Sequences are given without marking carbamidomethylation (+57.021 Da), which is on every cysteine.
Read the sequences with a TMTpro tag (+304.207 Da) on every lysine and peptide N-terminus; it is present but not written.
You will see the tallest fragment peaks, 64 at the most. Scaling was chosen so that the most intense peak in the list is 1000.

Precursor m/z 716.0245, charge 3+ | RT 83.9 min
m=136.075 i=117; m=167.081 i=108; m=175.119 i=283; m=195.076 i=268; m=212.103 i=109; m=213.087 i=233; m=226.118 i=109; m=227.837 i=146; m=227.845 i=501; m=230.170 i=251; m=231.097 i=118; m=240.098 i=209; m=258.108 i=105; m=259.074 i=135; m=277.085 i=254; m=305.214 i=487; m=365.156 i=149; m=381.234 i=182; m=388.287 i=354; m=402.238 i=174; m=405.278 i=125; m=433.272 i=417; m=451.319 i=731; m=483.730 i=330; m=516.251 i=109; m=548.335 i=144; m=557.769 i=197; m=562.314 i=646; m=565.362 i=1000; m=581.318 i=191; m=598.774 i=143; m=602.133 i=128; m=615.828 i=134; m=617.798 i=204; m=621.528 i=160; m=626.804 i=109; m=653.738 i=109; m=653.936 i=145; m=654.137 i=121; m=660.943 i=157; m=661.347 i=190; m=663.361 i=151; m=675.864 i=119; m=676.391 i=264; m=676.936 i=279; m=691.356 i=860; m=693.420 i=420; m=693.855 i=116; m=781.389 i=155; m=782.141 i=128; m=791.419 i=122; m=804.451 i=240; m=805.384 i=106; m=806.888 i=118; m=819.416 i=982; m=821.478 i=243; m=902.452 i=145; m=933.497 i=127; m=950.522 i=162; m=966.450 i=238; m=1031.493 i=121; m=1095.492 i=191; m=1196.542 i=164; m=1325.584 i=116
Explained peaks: y1 (451.319); y2 (565.362); y3 (693.420); y4 (821.478); y5 (950.522); b1 (433.272); b2 (562.314); b3 (691.356); b4 (819.416); b5 (966.450); b6 (1095.492); b7 (1196.542); b8 (1325.584); y2-NH3 (548.335); y3-NH3 (676.391); y4-NH3 (804.451); y5-NH3 (933.497); b5-CH4SO (902.452); b6-CH4SO (1031.493); a1 (405.278); a3 (663.361); a4 (791.419); int. ET-H2O (213.087); int. ET (231.097); int. EQ-H2O (240.098); int. EQ (258.108); int. M[Oxidation]E-H2O (259.074); int. M[Oxidation]E (277.085); intact tag (305.214)
Sequences that fit:
* QEEQM[Oxidation]ETEQQNK, 0.99
Chemical formula: C75[13C]14H146N20[15N]4O34S | Monoisotopic mass: 2145.0505 Da | Mass error: +0.5 ppm | Share of listed intensity explained: 60% | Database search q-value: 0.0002 | Order not shown by the fragments: none

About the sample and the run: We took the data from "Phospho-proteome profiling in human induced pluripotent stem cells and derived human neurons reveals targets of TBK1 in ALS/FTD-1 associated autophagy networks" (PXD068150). Sample source (organism): Homo sapiens. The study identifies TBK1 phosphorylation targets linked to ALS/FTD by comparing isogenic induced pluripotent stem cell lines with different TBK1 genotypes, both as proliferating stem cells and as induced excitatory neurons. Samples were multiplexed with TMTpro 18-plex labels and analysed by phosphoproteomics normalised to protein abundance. The sample: method: TMTpro 18-plex, Orbitrap HCD MS2. Protease: trypsin. The method of fragmentation was HCD.